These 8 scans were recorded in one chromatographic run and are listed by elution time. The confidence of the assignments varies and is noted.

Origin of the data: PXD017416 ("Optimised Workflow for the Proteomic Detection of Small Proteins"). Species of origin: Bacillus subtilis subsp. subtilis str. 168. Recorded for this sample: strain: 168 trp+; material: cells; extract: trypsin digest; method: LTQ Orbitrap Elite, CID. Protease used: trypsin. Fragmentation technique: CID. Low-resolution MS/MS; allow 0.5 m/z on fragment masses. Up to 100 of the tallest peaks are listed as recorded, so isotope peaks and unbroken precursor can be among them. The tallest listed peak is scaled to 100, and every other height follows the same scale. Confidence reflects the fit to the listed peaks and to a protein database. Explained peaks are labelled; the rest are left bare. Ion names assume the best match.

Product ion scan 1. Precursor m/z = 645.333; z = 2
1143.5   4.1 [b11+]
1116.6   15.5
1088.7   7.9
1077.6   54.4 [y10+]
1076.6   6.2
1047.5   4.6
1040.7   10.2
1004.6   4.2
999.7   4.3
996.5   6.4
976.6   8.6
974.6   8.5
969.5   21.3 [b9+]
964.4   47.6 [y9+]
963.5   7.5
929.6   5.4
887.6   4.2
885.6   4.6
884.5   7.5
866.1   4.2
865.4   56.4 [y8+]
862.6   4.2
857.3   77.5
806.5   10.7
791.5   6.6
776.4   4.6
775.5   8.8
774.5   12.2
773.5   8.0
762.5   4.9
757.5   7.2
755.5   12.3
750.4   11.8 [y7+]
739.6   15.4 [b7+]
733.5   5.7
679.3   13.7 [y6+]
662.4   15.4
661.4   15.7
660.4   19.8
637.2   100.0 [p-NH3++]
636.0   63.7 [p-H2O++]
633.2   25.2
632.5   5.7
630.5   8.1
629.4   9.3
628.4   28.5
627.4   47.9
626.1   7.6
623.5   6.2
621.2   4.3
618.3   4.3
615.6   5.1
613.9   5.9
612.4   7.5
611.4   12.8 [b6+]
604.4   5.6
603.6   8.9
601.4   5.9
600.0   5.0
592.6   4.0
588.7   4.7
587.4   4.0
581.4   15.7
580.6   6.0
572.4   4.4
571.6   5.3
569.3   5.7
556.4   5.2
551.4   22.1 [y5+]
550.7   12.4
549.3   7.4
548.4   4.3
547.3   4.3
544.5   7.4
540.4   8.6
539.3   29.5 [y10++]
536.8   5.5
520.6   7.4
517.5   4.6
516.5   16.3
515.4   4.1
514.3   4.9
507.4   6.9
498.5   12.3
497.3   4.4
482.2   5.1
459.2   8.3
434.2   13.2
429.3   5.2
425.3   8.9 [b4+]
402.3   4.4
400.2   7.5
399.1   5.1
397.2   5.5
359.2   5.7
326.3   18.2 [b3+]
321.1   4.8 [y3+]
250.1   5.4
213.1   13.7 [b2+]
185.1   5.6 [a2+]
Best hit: VIIVDAQN(deam)DSSK - 95%
Intensity explained: 40% | Bonds covered: 8 of 11 | Protein match: Ribose import binding protein RbsB (rbsB, P36949) | Location: 70-81 | Neutral mass: 1288.651 Da | Order not fixed by the main ion series: V1-I2, N8-D9

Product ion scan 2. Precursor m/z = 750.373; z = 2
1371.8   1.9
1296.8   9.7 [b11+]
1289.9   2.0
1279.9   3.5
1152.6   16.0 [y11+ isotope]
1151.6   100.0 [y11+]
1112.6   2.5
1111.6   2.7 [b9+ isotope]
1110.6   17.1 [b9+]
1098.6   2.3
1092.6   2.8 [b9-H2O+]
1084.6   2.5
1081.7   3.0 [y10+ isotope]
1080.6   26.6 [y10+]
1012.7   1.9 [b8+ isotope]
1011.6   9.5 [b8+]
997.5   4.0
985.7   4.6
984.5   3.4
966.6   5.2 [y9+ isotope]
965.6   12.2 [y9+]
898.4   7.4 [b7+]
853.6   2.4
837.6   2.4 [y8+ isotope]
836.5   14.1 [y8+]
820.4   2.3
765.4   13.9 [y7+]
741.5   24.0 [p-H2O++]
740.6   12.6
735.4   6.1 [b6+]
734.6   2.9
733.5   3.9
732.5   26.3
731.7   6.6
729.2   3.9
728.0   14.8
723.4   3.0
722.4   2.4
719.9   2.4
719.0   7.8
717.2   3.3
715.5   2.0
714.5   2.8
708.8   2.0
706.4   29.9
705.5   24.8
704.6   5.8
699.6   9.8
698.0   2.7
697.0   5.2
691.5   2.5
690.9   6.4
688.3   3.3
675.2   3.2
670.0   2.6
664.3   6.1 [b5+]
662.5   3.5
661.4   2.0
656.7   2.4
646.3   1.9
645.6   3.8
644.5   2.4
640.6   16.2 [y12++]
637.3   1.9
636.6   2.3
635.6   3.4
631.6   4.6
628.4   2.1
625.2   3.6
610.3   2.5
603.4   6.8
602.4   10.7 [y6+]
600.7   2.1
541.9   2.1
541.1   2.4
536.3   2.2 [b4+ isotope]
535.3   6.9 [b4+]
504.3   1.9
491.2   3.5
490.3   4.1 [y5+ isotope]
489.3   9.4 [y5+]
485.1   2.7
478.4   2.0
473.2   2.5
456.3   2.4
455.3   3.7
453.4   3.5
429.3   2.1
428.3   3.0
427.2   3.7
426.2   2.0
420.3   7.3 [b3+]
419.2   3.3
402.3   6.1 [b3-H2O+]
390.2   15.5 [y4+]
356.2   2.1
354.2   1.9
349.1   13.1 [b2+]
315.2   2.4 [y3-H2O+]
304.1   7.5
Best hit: (cam)-YKADEAYLVGEGK - 65%
Neutral mass: 1498.731 Da

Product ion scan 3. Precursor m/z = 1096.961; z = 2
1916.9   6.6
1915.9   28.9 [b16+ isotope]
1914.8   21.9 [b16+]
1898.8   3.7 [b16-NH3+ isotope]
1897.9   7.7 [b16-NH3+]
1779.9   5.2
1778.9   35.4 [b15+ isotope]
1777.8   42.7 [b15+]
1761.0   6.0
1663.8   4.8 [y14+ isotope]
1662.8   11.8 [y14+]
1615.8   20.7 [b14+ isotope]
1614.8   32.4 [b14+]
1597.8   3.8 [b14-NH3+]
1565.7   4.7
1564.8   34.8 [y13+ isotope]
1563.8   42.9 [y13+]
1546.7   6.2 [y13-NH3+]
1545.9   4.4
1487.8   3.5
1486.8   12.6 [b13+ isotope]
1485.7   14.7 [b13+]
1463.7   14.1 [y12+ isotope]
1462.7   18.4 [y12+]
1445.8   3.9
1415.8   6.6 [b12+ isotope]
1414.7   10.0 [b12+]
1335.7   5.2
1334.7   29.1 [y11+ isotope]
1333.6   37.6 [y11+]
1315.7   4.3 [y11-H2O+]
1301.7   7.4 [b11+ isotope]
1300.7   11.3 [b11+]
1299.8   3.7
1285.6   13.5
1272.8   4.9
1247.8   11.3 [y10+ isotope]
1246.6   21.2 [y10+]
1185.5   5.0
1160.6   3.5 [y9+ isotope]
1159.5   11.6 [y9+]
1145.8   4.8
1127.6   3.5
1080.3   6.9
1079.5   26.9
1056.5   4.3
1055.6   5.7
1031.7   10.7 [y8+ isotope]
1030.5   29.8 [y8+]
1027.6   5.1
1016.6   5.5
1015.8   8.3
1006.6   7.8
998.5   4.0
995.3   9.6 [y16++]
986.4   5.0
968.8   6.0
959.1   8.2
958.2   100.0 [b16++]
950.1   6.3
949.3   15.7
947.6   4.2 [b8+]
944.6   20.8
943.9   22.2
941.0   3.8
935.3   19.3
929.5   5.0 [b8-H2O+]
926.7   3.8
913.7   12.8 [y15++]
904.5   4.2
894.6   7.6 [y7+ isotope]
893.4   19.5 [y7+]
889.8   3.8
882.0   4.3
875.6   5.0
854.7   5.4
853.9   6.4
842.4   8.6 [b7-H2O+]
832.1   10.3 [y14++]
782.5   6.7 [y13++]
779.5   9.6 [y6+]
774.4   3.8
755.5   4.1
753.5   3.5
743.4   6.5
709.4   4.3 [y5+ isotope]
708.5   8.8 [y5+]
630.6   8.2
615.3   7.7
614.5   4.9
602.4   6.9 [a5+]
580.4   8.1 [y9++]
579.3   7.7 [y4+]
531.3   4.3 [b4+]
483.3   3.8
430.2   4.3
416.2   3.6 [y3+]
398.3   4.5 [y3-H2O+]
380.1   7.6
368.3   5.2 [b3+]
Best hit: FGYYVTESSEHNAEYHPY - 99%
Intensity explained: 70% | Bonds covered: 15 of 17 | Protein match: Alpha-galactosidase (melA, O34645) | Location: 241-258 | Neutral mass: 2191.907 Da | Cleavage: one end was not made by the enzyme | Order not fixed by the main ion series: F1-G2, P17-Y18

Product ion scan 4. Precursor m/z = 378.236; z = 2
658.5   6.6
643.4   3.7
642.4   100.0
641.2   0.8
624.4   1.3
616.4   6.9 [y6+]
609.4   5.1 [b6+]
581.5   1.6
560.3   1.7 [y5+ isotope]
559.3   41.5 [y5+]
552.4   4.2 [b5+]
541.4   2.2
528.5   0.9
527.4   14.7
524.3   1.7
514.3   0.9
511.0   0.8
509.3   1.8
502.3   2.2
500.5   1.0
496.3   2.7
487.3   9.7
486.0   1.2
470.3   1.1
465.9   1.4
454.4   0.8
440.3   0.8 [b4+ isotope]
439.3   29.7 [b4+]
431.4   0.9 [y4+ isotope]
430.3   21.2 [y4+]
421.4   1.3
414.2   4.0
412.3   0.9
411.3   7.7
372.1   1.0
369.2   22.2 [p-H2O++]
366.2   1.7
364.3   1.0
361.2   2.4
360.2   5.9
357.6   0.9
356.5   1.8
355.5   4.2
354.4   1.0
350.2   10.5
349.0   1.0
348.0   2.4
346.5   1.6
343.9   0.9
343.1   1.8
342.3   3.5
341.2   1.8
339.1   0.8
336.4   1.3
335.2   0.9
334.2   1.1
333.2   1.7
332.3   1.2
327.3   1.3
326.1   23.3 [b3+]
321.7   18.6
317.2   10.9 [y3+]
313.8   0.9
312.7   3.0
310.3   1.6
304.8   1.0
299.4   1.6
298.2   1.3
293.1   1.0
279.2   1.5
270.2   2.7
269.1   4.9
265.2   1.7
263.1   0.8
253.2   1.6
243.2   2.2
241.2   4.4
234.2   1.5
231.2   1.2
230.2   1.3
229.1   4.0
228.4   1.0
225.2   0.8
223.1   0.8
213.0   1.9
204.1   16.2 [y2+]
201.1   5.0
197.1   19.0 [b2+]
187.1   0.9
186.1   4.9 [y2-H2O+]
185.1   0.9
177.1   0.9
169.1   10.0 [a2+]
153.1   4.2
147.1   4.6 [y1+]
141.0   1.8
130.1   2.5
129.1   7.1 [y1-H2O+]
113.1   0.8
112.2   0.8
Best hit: (+26)-LGELLGK - 30%
Neutral mass: 754.457 Da

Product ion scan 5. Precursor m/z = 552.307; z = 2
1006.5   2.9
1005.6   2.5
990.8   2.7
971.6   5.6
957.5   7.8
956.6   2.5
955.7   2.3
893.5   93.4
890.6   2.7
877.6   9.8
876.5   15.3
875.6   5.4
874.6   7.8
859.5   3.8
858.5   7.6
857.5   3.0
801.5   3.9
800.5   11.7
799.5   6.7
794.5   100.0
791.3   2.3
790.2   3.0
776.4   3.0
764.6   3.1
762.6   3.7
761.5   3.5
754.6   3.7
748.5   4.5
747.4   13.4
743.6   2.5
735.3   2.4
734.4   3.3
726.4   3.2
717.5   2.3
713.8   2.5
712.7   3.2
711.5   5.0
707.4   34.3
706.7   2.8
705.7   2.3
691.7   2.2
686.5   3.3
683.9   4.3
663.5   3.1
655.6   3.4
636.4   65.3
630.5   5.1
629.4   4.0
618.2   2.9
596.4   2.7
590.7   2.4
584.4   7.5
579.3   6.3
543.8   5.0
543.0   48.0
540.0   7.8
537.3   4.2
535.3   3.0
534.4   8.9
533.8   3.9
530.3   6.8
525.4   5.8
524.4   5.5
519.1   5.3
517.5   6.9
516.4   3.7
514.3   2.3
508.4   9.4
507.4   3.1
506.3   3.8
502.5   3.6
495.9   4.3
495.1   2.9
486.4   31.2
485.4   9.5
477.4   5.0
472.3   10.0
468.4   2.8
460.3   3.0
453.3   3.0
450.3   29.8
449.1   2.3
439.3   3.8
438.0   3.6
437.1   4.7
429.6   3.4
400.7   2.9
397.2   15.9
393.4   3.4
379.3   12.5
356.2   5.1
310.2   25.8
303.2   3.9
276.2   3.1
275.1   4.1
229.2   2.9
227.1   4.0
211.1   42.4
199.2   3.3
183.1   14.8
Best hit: no peptide assigned
Neutral mass: 1102.599 Da

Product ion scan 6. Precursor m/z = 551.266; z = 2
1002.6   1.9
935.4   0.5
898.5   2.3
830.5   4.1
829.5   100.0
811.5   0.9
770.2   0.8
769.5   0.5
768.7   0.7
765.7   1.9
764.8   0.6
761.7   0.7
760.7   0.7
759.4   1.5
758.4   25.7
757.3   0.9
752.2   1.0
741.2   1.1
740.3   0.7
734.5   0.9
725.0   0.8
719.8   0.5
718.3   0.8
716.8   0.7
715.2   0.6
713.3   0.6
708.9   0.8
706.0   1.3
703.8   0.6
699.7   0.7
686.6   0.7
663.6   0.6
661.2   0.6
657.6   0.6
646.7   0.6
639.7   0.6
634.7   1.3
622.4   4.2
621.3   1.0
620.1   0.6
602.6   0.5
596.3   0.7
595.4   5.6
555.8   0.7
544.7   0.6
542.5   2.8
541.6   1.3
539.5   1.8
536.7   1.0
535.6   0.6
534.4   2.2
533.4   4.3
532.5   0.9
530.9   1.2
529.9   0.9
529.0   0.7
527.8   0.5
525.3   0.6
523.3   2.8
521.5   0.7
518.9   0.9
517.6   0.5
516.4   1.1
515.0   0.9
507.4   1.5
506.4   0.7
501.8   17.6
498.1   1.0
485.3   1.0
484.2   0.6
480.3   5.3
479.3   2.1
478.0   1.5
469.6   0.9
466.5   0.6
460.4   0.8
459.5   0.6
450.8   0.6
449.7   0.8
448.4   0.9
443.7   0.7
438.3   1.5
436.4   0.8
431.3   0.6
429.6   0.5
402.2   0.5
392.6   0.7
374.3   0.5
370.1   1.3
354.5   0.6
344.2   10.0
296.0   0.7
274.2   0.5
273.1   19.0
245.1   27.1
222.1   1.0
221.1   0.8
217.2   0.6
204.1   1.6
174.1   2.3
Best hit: unidentified
Neutral mass: 1100.517 Da

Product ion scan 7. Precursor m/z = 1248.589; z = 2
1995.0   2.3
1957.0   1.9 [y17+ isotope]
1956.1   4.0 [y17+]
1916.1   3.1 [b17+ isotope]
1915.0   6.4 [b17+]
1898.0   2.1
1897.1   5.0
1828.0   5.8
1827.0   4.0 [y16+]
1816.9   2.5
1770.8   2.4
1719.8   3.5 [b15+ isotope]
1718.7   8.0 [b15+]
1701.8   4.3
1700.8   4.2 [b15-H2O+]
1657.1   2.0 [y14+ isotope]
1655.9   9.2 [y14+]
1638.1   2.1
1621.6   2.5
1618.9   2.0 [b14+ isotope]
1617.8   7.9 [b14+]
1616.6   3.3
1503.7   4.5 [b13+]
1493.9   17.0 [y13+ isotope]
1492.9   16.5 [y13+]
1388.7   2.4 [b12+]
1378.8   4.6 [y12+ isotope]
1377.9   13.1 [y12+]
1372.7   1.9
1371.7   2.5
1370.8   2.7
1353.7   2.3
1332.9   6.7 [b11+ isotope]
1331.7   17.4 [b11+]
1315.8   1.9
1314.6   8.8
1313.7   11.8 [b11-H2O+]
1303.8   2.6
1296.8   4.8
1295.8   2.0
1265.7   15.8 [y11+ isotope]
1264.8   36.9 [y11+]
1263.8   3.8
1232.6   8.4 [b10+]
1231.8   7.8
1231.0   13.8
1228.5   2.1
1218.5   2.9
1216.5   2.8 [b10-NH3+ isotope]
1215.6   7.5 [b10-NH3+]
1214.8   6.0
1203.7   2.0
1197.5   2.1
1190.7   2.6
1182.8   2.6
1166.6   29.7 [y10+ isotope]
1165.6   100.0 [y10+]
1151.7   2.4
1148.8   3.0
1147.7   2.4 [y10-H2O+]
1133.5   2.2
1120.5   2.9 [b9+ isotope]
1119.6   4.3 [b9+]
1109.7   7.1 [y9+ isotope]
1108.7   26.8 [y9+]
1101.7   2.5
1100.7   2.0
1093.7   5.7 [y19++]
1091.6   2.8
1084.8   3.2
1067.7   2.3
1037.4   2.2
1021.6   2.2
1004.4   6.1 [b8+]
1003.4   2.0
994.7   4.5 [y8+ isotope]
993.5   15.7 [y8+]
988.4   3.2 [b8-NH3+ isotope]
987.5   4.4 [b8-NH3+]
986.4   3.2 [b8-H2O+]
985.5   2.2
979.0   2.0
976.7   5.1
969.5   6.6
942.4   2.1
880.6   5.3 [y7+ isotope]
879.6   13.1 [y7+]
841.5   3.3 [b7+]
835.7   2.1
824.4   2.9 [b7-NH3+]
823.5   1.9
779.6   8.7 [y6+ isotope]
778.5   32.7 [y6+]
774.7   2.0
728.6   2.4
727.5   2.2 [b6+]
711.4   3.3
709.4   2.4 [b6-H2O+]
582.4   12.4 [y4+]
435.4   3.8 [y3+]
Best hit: FYTEEGNYDIVGN(deam)NTPVFFIR - 90%; else FYTEEGNYDIVGNN(deam)TPVFFIR - 10%
The site of the modification is ambiguous.
Intensity explained: 76% | Bonds covered: 15 of 20 | Protein match: Vegetative catalase (katA, P26901) | Location: 115-135 | Neutral mass: 2495.163 Da | Order not fixed by the main ion series: F1-Y2, T3-E4, P16-V17, F19-R21

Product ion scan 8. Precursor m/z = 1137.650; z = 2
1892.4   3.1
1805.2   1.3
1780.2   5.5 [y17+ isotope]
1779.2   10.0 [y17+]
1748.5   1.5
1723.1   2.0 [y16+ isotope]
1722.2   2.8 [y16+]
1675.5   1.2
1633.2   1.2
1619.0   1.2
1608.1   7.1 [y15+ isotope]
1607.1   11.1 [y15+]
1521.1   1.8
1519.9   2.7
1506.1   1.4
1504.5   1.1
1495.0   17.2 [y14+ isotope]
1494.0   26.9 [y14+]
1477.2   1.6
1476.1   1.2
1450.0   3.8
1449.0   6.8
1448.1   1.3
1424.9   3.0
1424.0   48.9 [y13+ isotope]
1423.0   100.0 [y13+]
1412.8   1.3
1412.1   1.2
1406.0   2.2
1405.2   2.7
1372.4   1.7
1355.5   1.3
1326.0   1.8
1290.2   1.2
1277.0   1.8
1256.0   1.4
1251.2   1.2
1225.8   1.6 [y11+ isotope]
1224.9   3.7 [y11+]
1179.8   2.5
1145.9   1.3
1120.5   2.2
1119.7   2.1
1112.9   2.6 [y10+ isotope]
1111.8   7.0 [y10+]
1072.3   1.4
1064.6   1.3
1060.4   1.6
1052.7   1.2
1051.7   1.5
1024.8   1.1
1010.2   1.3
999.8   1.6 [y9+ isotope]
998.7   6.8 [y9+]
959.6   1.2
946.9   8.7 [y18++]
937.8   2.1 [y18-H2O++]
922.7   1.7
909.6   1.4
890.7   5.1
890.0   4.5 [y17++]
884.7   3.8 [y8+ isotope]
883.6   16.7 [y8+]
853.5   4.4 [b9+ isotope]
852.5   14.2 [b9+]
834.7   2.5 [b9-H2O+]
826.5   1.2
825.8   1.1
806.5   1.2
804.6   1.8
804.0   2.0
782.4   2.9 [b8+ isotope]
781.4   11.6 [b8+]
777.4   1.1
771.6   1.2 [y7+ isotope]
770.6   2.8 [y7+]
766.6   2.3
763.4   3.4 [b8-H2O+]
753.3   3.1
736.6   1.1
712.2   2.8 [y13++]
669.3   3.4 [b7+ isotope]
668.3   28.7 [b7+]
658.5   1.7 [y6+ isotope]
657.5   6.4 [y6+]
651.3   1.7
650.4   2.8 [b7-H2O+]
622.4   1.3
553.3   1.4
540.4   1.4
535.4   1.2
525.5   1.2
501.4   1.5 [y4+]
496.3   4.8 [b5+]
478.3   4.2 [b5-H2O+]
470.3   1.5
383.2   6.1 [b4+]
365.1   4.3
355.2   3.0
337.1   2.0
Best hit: (+26)-EGGILGDLAPTLLDLLGVEKPK - 85%
Intensity explained: 78% | Bonds covered: 13 of 21 | Protein match: 2,3-bisphosphoglycerate-independent phosphoglycerate mutase (gpmI, P39773) | Location: 480-501 | Neutral mass: 2273.285 Da | Order not fixed by the main ion series: E1-I4, P10-T11, G17-V18, E19-K22